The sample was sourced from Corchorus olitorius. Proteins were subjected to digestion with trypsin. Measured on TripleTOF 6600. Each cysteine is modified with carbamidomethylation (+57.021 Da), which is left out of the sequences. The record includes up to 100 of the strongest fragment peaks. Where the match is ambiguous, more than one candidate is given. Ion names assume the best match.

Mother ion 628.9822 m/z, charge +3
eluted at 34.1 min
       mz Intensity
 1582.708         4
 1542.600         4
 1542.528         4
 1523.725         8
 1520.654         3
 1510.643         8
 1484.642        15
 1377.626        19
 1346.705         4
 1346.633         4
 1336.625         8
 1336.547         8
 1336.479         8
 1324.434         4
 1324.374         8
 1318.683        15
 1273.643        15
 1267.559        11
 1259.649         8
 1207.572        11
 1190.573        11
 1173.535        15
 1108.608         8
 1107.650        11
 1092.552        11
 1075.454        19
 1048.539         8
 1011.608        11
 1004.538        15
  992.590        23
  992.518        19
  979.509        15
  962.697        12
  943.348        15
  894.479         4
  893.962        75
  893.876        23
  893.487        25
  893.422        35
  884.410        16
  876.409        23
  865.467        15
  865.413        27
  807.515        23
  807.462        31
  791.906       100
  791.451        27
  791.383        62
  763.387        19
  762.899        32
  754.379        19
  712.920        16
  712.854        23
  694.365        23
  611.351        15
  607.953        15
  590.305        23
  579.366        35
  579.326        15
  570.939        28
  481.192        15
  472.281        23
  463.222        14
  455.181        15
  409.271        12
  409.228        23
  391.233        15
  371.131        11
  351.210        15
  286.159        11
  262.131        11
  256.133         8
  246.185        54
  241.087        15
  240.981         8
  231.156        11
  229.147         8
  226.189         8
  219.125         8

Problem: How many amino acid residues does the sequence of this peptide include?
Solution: 18 residues in total.

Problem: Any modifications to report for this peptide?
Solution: No, none to report.

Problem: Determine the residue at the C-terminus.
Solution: K, lysine.

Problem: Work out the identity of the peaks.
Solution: 246.185 = y2 +VK; 579.366 = y5 +AVY; 694.365 = y6 +D; 807.462 = y7 +L; 992.590 = y9 +GK; 611.351 = y11(2+) +ND; 1336.625 = y12 +D; 762.899 = y14(2+) +TS; 791.383 = y15(2+) +G; 893.422 = y17(2+) +GF; 1377.626 = b14; 229.147 = y2-NH3; 391.233 = y3-H2O; 1318.683 = y12-H2O; 754.379 = y14-NH3(2+); 884.410 = y17-H2O(2+); 286.159 = b3-H2O; 1173.535 = b12-H2O

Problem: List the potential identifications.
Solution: VGFGTSDNDGKLDAVYVK
Estimated confidence: 0.99
Also possible: none

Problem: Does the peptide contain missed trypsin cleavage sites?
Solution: 1, namely after K11.

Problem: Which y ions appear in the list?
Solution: y2, y5, y6, y7, y9, y11, y12, y14, y15 and y17.